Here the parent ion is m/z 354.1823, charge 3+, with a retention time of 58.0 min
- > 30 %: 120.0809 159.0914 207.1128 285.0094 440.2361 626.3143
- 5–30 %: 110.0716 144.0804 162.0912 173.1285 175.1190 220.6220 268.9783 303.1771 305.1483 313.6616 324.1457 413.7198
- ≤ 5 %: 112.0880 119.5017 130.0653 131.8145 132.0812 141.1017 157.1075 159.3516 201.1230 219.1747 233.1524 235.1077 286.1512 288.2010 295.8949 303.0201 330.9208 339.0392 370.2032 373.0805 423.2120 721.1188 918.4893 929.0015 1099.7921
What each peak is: [(175.1190, "y1"), (303.1771, "y2"), (440.2361, "y3"), (220.6220, "y3 2+"), (626.3143, "y4"), (313.6616, "y4 2+"), (370.2032, "y5 2+"), (413.7198, "y6 2+"), (235.1077, "b2"), (157.1075, "y1-H2O"), (286.1512, "y2-NH3"), (423.2120, "y3-NH3"), (305.1483, "y4-NH3 2+"), (207.1128, "a2"), (173.1285, "internal SL-CO"), (201.1230, "internal SL"), (324.1457, "internal WH"), (110.0716, "imm(H)"), (112.0880, "imm(R-NH3)"), (120.0809, "imm(F)"), (159.0914, "imm(W)")]
Leading candidate: SFSLWHQR
Confidence: confident
Mods: none; Molecular formula: C49H69N15O12; Precursor mass error: +0.1 ppm; Bond coverage: 6 of 7; Protein: Cell cycle control protein 50B (TMEM30B, Q3MIR4)

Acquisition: The sample comes from Homo sapiens. The spectra were recorded with HCD fragmentation.